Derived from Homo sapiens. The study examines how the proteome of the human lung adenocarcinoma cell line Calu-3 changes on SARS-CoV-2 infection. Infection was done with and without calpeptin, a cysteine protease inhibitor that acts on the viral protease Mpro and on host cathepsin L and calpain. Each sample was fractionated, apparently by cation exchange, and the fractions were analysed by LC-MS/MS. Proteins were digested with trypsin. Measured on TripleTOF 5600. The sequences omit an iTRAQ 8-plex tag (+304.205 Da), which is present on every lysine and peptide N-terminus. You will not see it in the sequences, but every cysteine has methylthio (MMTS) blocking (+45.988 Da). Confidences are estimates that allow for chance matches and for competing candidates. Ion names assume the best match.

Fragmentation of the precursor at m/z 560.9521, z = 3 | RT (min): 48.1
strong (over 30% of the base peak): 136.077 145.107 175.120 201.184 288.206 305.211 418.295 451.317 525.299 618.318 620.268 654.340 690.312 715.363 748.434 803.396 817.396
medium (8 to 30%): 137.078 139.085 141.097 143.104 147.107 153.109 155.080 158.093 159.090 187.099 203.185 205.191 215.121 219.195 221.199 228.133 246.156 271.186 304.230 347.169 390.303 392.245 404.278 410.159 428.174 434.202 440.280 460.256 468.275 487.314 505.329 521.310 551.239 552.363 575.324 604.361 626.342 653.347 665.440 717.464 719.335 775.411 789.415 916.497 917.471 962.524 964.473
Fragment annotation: 136.077 imm(Y); 137.078 imm(Y) M+1; 158.093 y1-17; 175.120 y1; 305.211 intact tag; 392.245 b1; 434.202 y8-17(2+); 487.314 b2-18; 505.329 b2; 551.239 y5
Plausible peptides:
#1 SLYESFVSSSDR, probability 90%
Modifications: only the fixed ones
Formula: C66[13C]7H113N18[15N]O26
Theoretical neutral mass: 1679.8309 Da
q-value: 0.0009
From protein: Negative elongation factor E (NELFE, P18615)
Species: Homo sapiens